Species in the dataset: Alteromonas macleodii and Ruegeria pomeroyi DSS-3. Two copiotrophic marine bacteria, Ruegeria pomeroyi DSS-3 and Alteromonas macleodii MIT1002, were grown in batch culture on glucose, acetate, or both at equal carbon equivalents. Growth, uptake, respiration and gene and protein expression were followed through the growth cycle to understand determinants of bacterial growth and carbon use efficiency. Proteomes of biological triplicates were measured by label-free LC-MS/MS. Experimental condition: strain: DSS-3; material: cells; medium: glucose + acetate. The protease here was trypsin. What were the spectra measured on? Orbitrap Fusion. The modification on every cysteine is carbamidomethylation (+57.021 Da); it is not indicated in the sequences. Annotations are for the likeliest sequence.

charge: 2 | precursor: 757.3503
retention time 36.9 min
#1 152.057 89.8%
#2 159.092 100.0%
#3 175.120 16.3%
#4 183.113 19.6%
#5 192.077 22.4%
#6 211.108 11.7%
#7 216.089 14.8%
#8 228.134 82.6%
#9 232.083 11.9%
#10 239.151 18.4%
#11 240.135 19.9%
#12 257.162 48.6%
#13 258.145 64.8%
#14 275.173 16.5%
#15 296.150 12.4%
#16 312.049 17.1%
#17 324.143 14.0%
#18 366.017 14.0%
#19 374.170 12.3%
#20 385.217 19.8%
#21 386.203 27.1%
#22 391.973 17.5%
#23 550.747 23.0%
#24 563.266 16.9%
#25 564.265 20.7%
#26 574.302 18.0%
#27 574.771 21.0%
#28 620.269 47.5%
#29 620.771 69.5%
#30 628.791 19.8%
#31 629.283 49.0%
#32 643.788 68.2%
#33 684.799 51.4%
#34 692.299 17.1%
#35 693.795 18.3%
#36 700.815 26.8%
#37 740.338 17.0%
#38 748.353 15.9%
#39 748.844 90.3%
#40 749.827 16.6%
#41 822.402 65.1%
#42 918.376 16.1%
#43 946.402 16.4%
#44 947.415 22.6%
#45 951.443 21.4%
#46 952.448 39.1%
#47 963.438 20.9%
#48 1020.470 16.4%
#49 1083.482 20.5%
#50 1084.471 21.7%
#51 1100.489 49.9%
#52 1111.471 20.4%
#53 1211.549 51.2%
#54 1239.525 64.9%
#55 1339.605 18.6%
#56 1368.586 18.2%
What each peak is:
imm W	159.092
b(2)-NH3	211.108
b(2)	228.134
y(2)-H2O	257.162
y(2)-NH3	258.145
y(2)	275.173
internal-WH-CO	296.150
internal-WH	324.143
y(3)-H2O	385.217
y(3)-NH3	386.203
y(8)^2	550.747
y(4)	563.266
b(9)^2	620.269
b(9)^2+i	620.771
y(9)^2	643.788
y(5)	692.299
y(10)^2	700.815
p-H2O^2	748.353
p-NH3^2	748.844
b(6)	822.402
y(7)-NH3	946.402
b(7)	951.443
y(7)	963.438
a(8)	1083.482
y(8)	1100.489
b(8)	1111.471
b(9)	1239.525
Top hit: LNWHRDECQQK
Match confidence: 0.99
Chemical formula: C63H96N22O20S
Explained intensity: 60%
From protein: ATP-dependent zinc metalloprotease FtsH (ftsH, Q5LNU8)
Position in protein: 459-469
Protein's organism: Ruegeria pomeroyi